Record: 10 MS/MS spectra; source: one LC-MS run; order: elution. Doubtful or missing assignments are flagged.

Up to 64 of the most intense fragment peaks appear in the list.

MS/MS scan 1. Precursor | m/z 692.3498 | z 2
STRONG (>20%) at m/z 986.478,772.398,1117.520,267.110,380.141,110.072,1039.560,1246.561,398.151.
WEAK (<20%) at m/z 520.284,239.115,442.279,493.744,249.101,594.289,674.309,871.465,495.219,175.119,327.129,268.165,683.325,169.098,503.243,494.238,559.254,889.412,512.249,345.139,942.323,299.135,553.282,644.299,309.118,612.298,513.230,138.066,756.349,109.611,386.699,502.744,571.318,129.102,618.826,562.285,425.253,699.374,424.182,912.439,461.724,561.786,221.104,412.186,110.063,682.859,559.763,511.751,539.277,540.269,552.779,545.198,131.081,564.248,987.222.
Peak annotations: 772.398 -> y7, 386.699 -> y7²⁺, 871.465 -> y8 +V, 1039.560 -> y10 +PA, 520.284 -> y10²⁺, 345.139 -> b4, 513.230 -> b6 +PA, 612.298 -> b7 +V, 129.102 -> y1-H2O, 562.285 -> y11-NH3²⁺, 618.826 -> y13-H2O²⁺, 327.129 -> b4-H2O, 424.182 -> b5-H2O, 495.219 -> b6-H2O, 594.289 -> b7-H2O, 268.165 -> int(PAV)
Top hit: EGGTPAVPGEEGRK 60%; alternatively other 40%

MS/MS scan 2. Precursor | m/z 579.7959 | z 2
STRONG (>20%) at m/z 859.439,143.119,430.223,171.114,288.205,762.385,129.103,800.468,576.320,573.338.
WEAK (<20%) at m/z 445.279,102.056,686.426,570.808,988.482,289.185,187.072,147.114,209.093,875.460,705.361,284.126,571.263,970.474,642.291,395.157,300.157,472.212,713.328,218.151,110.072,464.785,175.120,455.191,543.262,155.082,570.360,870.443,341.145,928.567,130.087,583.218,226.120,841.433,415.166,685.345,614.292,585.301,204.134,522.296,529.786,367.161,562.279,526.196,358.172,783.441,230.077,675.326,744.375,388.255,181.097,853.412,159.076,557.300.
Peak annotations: 147.114 -> y1 +K, 218.151 -> y2 +A, 289.185 -> y3 +A, 388.255 -> y4 +V, 445.279 -> y5 +G, 576.320 -> y6 +M, 705.361 -> y7 +E, 762.385 -> y8 +G, 859.439 -> y9 +P, 430.223 -> y9²⁺, 988.482 -> y10 +E, 171.114 -> b2 +GI, 300.157 -> b3 +E, 129.103 -> y1-H2O, 130.087 -> y1-NH3, 744.375 -> y8-H2O, 841.433 -> y9-H2O, 970.474 -> y10-H2O, 143.119 -> a2, 155.082 -> int(PG), 159.076 -> int(GE-CO), 187.072 -> int(GE), 284.126 -> int(EPG), 415.166 -> int(PGEM), 102.056 -> E immonium
Top hit: GIEPGEMGVAAK 99%
Cleavages seen: 10 of 11
Protein: Uncharacterized protein (DEACI_0353, A0A8S0W4J8)

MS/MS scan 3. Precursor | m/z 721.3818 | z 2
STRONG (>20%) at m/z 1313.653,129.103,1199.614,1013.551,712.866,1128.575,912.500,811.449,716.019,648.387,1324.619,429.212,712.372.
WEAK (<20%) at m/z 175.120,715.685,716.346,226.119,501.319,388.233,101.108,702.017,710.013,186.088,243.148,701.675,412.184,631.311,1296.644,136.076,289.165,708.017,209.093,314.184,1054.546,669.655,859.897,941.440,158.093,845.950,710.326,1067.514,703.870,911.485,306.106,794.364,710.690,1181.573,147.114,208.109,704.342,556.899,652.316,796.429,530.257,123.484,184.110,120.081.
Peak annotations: 175.120 -> y1 +R, 289.165 -> y2 +N, 388.233 -> y3 +V, 501.319 -> y4 +I, 648.387 -> y5 +F, 811.449 -> y6 +Y, 912.500 -> y7 +T, 1013.551 -> y8 +T, 1128.575 -> y9 +D, 1199.614 -> y10 +A, 1313.653 -> y11 +N, 243.148 -> b2 +KN, 314.184 -> b3 +A, 429.212 -> b4 +D, 530.257 -> b5 +T, 631.311 -> b6 +T, 794.364 -> b7 +Y, 941.440 -> b8 +F, 158.093 -> y1-NH3, 1296.644 -> y11-NH3, 226.119 -> b2-NH3, 412.184 -> b4-NH3, 101.108 -> a1, 712.372 -> precursor-H2O²⁺, 712.866 -> precursor-NH3²⁺, 186.088 -> int(NA), 120.081 -> F immonium, 136.076 -> Y immonium
Top hit: KNADTTYFIVNR 99%
Cleavages seen: 11 of 11
Protein: Aminodeoxyfutalosine synthase (mqnE, A0A8S0WGB4)

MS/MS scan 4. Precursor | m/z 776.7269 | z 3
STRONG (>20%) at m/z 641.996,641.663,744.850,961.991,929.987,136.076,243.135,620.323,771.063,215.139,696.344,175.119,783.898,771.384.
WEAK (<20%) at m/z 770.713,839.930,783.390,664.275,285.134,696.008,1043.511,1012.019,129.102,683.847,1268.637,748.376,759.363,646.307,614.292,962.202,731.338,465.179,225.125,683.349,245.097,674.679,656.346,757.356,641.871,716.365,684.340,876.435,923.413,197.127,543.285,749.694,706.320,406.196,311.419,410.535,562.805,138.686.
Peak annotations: 175.119 -> y1 +R, 683.349 -> y11²⁺, 783.390 -> y13²⁺ +AE, 839.930 -> y14²⁺ +I, 961.991 -> y16²⁺ +PM[Oxidation], 1043.511 -> y17²⁺ +Y, 696.008 -> y17³⁺, 243.135 -> b2 +EL, 406.196 -> b3 +Y, 929.987 -> y16-CH4SO²⁺, 225.125 -> b2-H2O, 215.139 -> a2, 770.713 -> precursor-H2O³⁺, 136.076 -> Y immonium, 683.847 -> y11²⁺ isotope, 696.344 -> y17³⁺ isotope, 783.898 -> y13²⁺ isotope
Top hit: ELYPM[Oxidation]IAEKYETTPSRVER 90%
Cleavages seen: 6 of 18
Protein: Stage 0 sporulation protein A homolog (DEACI_2527, A0A8S0Y3I4)

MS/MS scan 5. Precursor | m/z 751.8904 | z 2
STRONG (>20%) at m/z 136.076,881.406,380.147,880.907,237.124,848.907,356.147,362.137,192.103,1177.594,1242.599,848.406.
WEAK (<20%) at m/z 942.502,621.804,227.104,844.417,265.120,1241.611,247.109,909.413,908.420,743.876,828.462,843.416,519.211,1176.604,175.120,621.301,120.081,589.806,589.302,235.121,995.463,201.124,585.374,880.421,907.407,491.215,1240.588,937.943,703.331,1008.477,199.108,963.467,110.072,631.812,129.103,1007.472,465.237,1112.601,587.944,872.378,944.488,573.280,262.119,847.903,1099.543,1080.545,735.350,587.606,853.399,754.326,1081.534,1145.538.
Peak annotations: 175.120 -> y1 +R, 585.374 -> y5, 828.462 -> y8 +GGE, 942.502 -> y9 +N, 1112.601 -> y11 +GL, 262.119 -> b2 +FN, 120.081 -> F immonium
Top hit: FNEGLNGGEPLTVR 90%
Cleavages seen: 6 of 13
Protein: ATP-dependent helicase/deoxyribonuclease subunit B (DEACI_2475, A0A8S0XBZ3)

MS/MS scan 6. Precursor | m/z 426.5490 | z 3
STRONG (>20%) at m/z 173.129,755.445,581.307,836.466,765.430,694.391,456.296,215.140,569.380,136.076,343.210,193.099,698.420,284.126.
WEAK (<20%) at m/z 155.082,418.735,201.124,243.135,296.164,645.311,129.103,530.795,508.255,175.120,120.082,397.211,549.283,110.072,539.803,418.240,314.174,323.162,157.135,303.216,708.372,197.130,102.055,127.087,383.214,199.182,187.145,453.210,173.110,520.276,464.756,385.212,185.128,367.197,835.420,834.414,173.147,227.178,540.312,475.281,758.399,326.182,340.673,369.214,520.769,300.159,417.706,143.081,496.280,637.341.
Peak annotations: 175.120 -> y1 +R, 508.255 -> y4 +GEF, 645.311 -> y5 +H, 323.162 -> y5²⁺, 758.399 -> y6 +I, 464.756 -> y8²⁺ +GL, 520.276 -> y9-H2O²⁺, 520.769 -> y9-NH3²⁺, 193.099 -> a2, 102.055 -> E immonium, 110.072 -> H immonium, 120.082 -> F immonium, 136.076 -> Y immonium
Top hit: GYEGLIHGEFR 90%
Cleavages seen: 5 of 10
Protein: ATP-dependent 6-phosphofructokinase (pfkA, A0A8S0Y2V6)
Probable second peptide in the scan: SLELAAIYDRK (3+), giving 201.124 -> b2, 303.216 -> y2, 581.307 -> y4, 694.391 -> y5, 765.430 -> y6, 836.466 -> y7

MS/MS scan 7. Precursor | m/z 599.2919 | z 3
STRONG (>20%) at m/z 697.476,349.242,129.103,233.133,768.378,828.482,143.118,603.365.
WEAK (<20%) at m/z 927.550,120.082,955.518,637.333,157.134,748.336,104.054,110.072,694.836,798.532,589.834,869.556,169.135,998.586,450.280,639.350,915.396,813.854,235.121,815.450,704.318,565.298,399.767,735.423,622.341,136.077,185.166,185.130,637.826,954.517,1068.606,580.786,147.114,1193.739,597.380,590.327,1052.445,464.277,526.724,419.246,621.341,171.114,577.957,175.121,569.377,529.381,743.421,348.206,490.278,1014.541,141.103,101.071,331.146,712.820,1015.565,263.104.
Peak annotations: 147.114 -> y1 +K, 565.298 -> y4 +MMR, 815.450 -> y6 +HI, 580.786 -> y9²⁺ +TED, 637.333 -> y10²⁺ +L, 694.836 -> y11²⁺ +D, 768.378 -> y12²⁺ +F, 129.103 -> y1-H2O, 233.133 -> a2, 104.054 -> M immonium, 110.072 -> H immonium, 120.082 -> F immonium
Top hit: M[Oxidation]IFDLTEDHIMMRK 99%
Cleavages seen: 7 of 13
Protein: Acyl-CoA dehydrogenase (DEACI_1119, A0A8S0XAY4)

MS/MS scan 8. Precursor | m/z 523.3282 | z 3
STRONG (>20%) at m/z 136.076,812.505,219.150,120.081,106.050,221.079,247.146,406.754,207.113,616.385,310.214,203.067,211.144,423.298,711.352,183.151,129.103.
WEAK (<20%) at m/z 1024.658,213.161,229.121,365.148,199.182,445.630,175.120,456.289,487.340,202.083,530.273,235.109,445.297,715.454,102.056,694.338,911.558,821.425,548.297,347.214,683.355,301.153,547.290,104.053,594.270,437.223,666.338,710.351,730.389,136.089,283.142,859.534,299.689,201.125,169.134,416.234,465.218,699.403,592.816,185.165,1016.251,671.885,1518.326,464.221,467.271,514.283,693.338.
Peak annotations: 487.340 -> y4, 616.385 -> y5 +E, 715.454 -> y6 +V, 812.505 -> y7 +P, 406.754 -> y7²⁺, 911.558 -> y8 +V, 456.289 -> y8²⁺, 1024.658 -> y9 +L, 445.297 -> y12³⁺ +PLV, 235.109 -> b2 +YA, 129.103 -> y1-H2O, 299.689 -> y5-H2O²⁺, 207.113 -> a2, 310.214 -> int(PLV), 423.298 -> int(PLVL), 102.056 -> E immonium, 136.076 -> Y immonium, 445.630 -> y12³⁺ isotope
Top hit: YAPLVLVPVEIARK 99%
Cleavages seen: 7 of 13
Protein: DNA helicase-like protein (DEACI_0032, A0A8S0WR66)

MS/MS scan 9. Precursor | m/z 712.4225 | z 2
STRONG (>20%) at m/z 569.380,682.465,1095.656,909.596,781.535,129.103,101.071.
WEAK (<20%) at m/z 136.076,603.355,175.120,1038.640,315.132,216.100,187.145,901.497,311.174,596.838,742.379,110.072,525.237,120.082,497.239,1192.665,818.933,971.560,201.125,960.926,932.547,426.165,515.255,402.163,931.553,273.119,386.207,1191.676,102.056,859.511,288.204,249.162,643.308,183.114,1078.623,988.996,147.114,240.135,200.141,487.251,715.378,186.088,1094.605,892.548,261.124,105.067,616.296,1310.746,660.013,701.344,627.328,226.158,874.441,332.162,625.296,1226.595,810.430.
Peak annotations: 175.120 -> y1 +R, 288.204 -> y2 +L, 569.380 -> y5 +PAL, 682.465 -> y6 +L, 781.535 -> y7 +V, 909.596 -> y8 +Q, 1038.640 -> y9 +E, 1095.656 -> y10 +G, 1310.746 -> y12 +SQ, 201.125 -> b2 +LS, 386.207 -> b4 +QG, 515.255 -> b5 +E, 643.308 -> b6 +Q, 742.379 -> b7 +V, 1078.623 -> y10-NH3, 603.355 -> y11-H2O²⁺, 183.114 -> b2-H2O, 311.174 -> b3-H2O, 497.239 -> b5-H2O, 625.296 -> b6-H2O, 487.251 -> a5, 186.088 -> int(QG), 216.100 -> int(SQ), 273.119 -> int(SQG), 315.132 -> int(QGE), 402.163 -> int(SQGE), 101.071 -> Q immonium, 102.056 -> E immonium
Top hit: LSQGEQVLPALLR 99%
Cleavages seen: 10 of 12
Protein: ABC transporter (DEACI_1023, A0A8S0X3U3)

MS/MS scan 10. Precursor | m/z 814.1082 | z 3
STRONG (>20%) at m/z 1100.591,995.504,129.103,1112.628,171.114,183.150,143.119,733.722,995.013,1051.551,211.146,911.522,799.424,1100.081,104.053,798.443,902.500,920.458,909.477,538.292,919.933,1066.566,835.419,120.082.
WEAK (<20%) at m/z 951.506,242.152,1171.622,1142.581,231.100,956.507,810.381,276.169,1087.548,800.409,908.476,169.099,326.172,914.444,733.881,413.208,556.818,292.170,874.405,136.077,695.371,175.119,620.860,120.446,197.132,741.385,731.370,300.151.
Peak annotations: 902.500 -> y8, 1112.628 -> y10 +PI, 556.818 -> y10²⁺, 620.860 -> y11²⁺ +K, 951.506 -> y17²⁺, 995.013 -> y18²⁺ +S, 1051.551 -> y19²⁺ +L, 1100.081 -> y20²⁺ +P, 733.722 -> y20³⁺, 171.114 -> b2 +GL, 242.152 -> b3 +A, 129.103 -> y1-H2O, 143.119 -> a2, 413.208 -> int(PLSD), 104.053 -> M immonium
Top hit: GLAPLSDGVQMMKPIADLDDLLK 90%
Cleavages seen: 8 of 22
Protein: fructose-bisphosphate aldolase (DEACI_0562, A0A8S0WYF7)

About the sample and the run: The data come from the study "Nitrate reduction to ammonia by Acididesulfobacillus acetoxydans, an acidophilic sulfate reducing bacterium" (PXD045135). Species: Acididesulfobacillus acetoxydans. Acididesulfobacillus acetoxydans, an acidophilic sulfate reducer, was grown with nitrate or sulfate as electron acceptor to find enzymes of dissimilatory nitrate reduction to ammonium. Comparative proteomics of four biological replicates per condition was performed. Digested with trypsin. Spectra were recorded on Orbitrap Exploris 480 using HCD fragmentation.